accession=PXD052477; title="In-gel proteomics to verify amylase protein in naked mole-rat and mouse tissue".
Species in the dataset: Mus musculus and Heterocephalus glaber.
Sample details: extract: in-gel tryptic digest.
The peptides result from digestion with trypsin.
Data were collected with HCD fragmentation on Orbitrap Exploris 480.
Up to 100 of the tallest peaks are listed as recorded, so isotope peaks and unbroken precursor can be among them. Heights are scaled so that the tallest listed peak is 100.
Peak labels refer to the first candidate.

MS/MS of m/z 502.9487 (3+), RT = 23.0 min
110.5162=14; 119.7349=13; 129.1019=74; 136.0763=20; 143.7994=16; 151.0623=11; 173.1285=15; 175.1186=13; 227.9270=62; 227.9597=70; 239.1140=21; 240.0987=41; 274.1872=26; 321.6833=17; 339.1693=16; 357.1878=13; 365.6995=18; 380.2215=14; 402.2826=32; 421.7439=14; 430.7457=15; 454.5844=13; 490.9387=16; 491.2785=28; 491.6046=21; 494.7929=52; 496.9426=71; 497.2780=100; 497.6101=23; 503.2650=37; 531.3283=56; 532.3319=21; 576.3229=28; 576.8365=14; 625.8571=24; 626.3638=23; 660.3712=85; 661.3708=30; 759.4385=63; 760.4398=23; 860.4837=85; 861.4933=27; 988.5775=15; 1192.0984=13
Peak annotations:
mz,ion
136.0763,immonium Y
175.1186,y1
239.1140,b2-H2O
240.0987,b2-NH3
274.1872,y2
321.6833,y5-H2O²⁺
339.1693,b3-NH3
365.6995,b6-H2O²⁺
380.2215,y6²⁺
402.2826,y3
421.7439,y7-H2O²⁺
430.7457,y7²⁺
494.7929,y8²⁺
496.9426,precursor-H2O³⁺
497.2780,precursor-H2O³⁺ isotope
497.6101,precursor-H2O³⁺ 2nd isotope
531.3283,y4
532.3319,y4 isotope
576.3229,y9²⁺
625.8571,y10²⁺
626.3638,y10²⁺ isotope
660.3712,y5
661.3708,y5 isotope
759.4385,y6
760.4398,y6 isotope
860.4837,y7
861.4933,y7 isotope
988.5775,y8
What it could be:
1) QQVYKTVEEKVR | 99%
Modified residues: none
Formula: C66H111N19O21
Mass error: +2.7 ppm
Backbone bonds with an ion: 10 of 11